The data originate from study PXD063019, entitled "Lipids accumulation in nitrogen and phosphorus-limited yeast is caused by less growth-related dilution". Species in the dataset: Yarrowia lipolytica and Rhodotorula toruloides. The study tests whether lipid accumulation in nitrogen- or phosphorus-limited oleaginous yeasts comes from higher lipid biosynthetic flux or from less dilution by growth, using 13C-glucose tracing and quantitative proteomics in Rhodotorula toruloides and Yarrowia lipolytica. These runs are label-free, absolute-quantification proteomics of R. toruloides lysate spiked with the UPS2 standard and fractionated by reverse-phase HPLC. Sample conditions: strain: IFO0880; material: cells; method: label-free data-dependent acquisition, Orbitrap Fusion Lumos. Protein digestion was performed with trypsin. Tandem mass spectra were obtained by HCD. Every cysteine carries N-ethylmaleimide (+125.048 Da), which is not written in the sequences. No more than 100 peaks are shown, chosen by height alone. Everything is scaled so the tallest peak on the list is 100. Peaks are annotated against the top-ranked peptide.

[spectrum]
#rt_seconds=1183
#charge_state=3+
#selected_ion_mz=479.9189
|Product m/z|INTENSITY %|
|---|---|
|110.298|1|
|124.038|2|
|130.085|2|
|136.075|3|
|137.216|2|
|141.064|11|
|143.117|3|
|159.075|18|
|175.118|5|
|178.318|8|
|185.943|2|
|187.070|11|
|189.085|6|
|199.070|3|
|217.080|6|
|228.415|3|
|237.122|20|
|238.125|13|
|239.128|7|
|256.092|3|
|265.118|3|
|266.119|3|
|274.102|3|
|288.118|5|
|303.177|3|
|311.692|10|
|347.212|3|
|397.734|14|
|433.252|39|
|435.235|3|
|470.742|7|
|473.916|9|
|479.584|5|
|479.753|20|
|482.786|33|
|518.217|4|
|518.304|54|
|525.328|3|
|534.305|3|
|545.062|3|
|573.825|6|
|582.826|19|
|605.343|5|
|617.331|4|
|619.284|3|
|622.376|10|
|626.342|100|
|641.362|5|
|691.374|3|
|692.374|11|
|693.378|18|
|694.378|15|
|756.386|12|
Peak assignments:
ion	m/z
y1	175.118
y4	525.328
y5	622.376
y5^2+	311.692
y6^2+	347.212
y7^2+	397.734
y8^2+	433.252
y9^2+	482.786
y10^2+	518.304
y11^2+	582.826
y12^2+	626.342
b2	187.070
b3	274.102
y5-NH3^2+	303.177
y11-H2O^2+	573.825
y12-H2O^2+	617.331
b3-H2O	256.092
a2	159.075
precursor-H2O^3+	473.916
int(ES-CO)	189.085
int(ES-H2O)	199.070
int(ES)	217.080
int(SEA)	288.118
Best hit: GESEAVATAPPPRR [0.99]
Molecular formula: C60H100N20O21; Error: -1.6 ppm; Intensity explained: 65%; Bonds covered: 10 of 13; Source protein: Ubiquitin carboxyl-terminal hydrolase (FGENESH: predicted gene_4.117, A0A0K3CD58); Species: Rhodotorula toruloides; Neutral mass: 1436.735 Da; Order taken from the database: G1-E2, P11-R13